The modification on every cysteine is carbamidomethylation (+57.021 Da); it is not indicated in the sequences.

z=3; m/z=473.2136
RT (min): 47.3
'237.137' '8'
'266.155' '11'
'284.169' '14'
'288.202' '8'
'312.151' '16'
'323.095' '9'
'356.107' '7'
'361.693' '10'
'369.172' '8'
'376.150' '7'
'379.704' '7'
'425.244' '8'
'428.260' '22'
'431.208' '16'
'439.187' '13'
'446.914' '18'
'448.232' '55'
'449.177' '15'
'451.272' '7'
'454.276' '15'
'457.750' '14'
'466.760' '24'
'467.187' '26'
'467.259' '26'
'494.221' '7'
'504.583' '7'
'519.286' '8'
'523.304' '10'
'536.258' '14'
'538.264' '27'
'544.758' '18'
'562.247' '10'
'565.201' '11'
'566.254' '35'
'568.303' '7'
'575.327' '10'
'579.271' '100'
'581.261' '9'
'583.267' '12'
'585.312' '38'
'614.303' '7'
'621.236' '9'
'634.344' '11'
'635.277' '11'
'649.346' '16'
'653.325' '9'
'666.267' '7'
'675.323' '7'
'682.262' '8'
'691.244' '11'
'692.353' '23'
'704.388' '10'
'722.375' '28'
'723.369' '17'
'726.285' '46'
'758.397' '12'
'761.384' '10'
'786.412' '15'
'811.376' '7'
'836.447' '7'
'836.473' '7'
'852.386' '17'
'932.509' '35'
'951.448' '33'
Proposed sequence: DDVHVCIMCLR [0.99]
PTMs: only the fixed ones; Molecular formula: C57H96N18O18S3; Monoisotopic mass: 1416.6312 Da; Precursor error: -8.6 ppm; Backbone bonds with an ion: 7 of 10; Precursor neutral mass: 1416.619 Da
Matched peaks:
ion	m/z
y2	288.20
y3	448.23
y4	579.27
y5	692.35
y6	852.39
y7	951.45
y8++	544.76
b4	467.19
b5	566.25
b6	726.29
y3-NH3	431.21
y4-NH3	562.25
y5-NH3	675.32
b4-H2O	449.18

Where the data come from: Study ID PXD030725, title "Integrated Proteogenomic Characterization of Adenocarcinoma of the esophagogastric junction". Sample: Homo sapiens. The proteins were cleaved with trypsin. The mass spectrometer used for acquisition was autoflex.